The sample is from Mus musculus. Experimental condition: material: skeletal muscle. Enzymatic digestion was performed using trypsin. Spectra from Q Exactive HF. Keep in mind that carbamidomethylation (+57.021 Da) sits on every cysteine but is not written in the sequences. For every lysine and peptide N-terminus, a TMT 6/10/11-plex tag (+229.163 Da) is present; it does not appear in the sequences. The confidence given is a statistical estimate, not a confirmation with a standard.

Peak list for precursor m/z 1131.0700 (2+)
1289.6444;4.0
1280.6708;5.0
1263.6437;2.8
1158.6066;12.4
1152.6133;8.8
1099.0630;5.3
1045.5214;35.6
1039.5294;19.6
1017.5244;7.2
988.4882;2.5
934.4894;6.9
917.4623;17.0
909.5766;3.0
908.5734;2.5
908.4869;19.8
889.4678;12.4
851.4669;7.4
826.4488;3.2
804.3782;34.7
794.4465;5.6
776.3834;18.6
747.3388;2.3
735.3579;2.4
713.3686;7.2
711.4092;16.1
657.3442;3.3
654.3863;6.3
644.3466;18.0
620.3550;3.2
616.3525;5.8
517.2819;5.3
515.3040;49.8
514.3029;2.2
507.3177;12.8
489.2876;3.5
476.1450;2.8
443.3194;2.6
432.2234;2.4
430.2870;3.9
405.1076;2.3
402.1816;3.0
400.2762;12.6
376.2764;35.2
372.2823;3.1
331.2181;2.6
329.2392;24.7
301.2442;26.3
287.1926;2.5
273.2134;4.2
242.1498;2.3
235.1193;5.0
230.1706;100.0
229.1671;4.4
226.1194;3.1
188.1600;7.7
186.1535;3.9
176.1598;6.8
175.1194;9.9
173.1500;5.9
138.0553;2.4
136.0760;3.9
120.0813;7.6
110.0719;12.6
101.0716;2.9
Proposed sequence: VADECIQIMGGM(ox)GFMK
Certainty: moderate
Alternatives: VADECIQIM(ox)GGMGFMK - very weak
Localization is not certain.
Organism: Mus musculus; Measured neutral mass: 2260.125 Da
Fragment matches, assuming the first:
mz,ion
101.0716,imm Q
120.0813,imm F
230.1706,cleaved tag
242.1498,internal IQ
301.2442,a1
329.2392,b1
372.2823,a2
376.2764,y1
400.2762,b2
402.1816,internal CIQ
405.1076,internal DEC
476.1450,internal ADEC
507.3177,y2
515.3040,b3
616.3525,a4
644.3466,b4
654.3863,y3
711.4092,y4
776.3834,a5
794.4465,y5-CH4SO
804.3782,b5
851.4669,y6-CH4SO
889.4678,a6
908.4869,y7-CH4SO
917.4623,b6
1017.5244,a7
1039.5294,y8-CH4SO
1045.5214,b7
1099.0630,precursor-CH4SO++
1152.6133,y9-CH4SO
1158.6066,b8
1280.6708,y10-CH4SO
1289.6444,b9